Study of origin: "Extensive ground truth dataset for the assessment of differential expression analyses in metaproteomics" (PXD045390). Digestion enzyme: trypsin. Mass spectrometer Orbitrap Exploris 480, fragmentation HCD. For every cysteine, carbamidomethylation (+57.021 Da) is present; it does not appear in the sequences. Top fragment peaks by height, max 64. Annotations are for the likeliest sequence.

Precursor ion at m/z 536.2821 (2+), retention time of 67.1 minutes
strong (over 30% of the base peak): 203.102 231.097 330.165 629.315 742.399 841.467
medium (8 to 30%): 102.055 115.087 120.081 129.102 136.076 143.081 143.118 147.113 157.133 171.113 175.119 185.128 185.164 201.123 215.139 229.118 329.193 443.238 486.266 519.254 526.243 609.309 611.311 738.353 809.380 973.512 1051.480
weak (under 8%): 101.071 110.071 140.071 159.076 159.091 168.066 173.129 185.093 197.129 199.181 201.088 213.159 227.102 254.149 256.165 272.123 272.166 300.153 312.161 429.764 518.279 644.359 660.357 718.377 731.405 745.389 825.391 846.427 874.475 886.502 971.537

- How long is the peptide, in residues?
  Residues: 9.

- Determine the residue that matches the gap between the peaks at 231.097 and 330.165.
  Peak-to-peak difference 99.068; matches valine (V), residue mass 99.068.

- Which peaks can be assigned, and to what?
  102.055 → immonium E
159.091 → immonium W
175.119 → y1
185.164 → VI-CO internal
201.123 → EV-CO internal
203.102 → a2
213.159 → VI internal
229.118 → EV internal
231.097 → b2
329.193 → y3
330.165 → b3
443.238 → y4
629.315 → y5
742.399 → y6
841.467 → y7

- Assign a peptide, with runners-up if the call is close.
  TEVIWNGPR [secure, 99%]